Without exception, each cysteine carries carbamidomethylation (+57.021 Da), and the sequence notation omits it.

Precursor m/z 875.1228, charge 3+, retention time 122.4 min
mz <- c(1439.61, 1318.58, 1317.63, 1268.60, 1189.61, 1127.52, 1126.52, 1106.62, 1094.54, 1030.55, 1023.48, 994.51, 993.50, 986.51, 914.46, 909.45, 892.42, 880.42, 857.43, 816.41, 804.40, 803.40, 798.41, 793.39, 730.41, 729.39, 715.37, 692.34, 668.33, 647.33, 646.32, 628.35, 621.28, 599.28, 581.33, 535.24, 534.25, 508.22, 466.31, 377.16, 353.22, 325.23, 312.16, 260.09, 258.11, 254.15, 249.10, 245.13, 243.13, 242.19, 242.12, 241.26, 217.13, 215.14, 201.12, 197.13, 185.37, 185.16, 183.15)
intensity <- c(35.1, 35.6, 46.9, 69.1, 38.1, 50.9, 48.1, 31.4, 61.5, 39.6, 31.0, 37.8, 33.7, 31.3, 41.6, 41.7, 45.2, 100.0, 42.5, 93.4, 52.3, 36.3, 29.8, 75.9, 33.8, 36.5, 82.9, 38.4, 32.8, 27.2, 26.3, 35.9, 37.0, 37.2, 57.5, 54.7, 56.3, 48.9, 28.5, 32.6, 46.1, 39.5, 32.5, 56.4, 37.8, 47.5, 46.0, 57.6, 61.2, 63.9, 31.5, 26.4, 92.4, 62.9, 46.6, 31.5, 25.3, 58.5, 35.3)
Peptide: LKPGVVLDPFM(+15.99)GTGTTLSTALEM(+15.99)GR (strong)
Modifications: oxidation on M11 and oxidation on M23; Molecular formula: C114H191N29O37S2; Bonds covered: 7 of 24; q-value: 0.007; Protein match: Methyltransferase (Rmet_2670, Q1LJY3); Neutral mass: 2622.347 Da; Order not fixed by the main ion series: L1-K2, P3-T15, A20-L21, E22-R25
Annotation: 242.19 -> b(2) | 508.22 -> y(4) | 668.33 -> y(13)-H2O++ | 692.34 -> y(6) | 729.39 -> y(7)-CH4SO | 793.39 -> y(7) | 816.41 -> y(8)-CH4SO | 880.42 -> y(8) | 892.42 -> y(17)-H2O++ | 993.50 -> y(9) | 994.51 -> y(9) isotope | 1030.55 -> y(10)-CH4SO | 1094.54 -> y(10)

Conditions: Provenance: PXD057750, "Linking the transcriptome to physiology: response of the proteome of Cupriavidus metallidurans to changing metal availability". Organism(s): Cupriavidus metallidurans CH34. The sample: medium: Tris-buffered mineral salt medium with sodium gluconate. The peptides come from proteins digested with trypsin. Measured on Orbitrap Exploris 480 (HCD).